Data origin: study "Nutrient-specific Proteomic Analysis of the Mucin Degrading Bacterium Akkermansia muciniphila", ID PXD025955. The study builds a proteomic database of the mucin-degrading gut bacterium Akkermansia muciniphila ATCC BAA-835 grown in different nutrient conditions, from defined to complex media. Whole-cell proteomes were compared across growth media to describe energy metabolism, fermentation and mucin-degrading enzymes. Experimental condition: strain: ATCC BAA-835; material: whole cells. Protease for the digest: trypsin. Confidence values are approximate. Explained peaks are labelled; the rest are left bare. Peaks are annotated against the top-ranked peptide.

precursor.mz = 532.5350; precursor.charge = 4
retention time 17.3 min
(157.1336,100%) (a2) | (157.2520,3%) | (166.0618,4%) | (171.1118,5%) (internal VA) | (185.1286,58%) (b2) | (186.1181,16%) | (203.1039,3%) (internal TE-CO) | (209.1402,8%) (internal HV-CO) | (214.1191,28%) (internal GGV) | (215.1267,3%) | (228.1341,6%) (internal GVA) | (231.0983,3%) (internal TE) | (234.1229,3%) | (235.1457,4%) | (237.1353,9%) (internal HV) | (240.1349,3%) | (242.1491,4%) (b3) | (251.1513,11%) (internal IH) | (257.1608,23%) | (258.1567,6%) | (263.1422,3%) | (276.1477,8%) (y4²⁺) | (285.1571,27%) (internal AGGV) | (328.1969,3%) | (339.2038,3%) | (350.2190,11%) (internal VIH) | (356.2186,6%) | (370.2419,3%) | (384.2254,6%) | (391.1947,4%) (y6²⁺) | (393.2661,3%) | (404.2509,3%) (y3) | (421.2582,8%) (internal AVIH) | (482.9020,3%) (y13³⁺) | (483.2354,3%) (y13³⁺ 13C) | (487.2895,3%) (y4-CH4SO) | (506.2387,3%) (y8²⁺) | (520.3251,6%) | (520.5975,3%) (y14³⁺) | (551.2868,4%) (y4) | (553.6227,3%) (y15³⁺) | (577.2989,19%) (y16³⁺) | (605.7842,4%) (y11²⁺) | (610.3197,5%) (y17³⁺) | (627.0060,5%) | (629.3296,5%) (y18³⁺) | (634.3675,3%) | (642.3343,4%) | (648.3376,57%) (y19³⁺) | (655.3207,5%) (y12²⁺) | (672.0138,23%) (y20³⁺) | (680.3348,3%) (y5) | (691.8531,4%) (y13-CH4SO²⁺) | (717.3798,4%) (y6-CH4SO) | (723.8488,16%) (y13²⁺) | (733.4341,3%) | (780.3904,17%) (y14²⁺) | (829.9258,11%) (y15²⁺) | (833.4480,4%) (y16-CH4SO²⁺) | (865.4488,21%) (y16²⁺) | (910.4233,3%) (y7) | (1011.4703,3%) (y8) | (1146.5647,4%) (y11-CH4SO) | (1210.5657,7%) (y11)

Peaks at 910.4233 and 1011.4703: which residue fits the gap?
The match is threonine (T): gap 101.0470, residue mass 101.0477.

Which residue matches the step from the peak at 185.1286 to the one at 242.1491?
Spacing 57.0205 -> glycine (G), residue mass 57.0215.

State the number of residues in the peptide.
The peptide has 21 residues.

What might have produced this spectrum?
LAGGVAVIHVGAATETEM[+15.9949]KEK
Match confidence: confident, 99%

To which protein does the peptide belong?
Chaperonin GroEL (groEL, B2UKV8), residues 371 to 391.